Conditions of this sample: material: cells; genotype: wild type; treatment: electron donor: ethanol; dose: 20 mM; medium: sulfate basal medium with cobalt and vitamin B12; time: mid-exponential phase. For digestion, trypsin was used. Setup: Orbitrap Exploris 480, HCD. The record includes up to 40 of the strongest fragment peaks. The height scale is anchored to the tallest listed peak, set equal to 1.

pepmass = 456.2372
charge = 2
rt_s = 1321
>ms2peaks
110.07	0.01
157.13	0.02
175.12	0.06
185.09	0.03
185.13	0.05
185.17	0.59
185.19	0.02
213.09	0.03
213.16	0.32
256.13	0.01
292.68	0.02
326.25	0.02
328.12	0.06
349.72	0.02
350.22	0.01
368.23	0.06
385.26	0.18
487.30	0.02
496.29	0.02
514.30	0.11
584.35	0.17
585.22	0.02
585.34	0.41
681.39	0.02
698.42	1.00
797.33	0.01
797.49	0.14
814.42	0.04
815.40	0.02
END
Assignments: 175.12 (y1), 487.30 (y5), 584.35 (y6), 292.68 (y6 2+), 814.42 (y8), 213.09 (b2), 328.12 (b3), 185.09 (a2)
Call: PDDPGALAR (85%)
Elemental formula: C38H62N12O14
Monoisotopic mass: 910.4508 Da
Explained intensity: 12%
Backbone bonds with an ion: 5 of 8
From protein: endopeptidase La (C3Y92_19745, A0A4P6HT51)
Specificity: one end was not made by the enzyme